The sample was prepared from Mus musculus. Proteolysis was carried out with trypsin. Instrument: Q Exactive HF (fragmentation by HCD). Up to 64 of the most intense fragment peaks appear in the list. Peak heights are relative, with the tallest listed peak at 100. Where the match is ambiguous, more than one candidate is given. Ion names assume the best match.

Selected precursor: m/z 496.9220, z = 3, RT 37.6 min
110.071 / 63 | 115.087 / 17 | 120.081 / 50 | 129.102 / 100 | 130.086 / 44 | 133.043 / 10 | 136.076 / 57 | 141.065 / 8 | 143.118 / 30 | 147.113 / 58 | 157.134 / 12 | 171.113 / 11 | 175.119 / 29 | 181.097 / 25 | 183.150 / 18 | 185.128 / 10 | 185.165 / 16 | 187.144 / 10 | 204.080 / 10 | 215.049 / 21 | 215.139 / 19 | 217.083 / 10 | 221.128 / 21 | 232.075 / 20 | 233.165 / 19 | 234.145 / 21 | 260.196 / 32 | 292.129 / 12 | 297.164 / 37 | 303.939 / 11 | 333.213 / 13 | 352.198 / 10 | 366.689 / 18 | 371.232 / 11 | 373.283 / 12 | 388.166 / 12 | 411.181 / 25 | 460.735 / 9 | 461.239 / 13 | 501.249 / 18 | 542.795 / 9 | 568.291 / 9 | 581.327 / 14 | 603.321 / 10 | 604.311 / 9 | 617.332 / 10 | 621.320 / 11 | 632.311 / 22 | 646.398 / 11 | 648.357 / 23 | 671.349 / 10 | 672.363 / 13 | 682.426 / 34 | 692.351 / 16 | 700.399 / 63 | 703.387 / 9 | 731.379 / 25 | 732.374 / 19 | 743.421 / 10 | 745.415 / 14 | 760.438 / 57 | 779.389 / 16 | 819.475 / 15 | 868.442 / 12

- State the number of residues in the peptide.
  13 residues long.

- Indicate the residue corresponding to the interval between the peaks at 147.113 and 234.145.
  Gap 87.032: serine (S), residue mass 87.032.

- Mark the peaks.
  - immonium H, 110.071
- immonium F, 120.081
- y1-H2O, 129.102
- y1-NH3, 130.086
- a1, 133.043
- y1, 147.113
- y2, 234.145
- y3, 333.213
- b3, 411.181
- y5, 581.327
- b5, 621.320
- b6, 692.351
- b7, 779.389
- y8, 868.442

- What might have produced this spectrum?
  C[Carbamidomethyl]LHPLASETFVSK
Probability: 99%

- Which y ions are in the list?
  y1, y2, y3, y5 and y8.

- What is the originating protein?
  Four and a half LIM domains protein 1 (Fhl1, P97447), residues 71 to 83.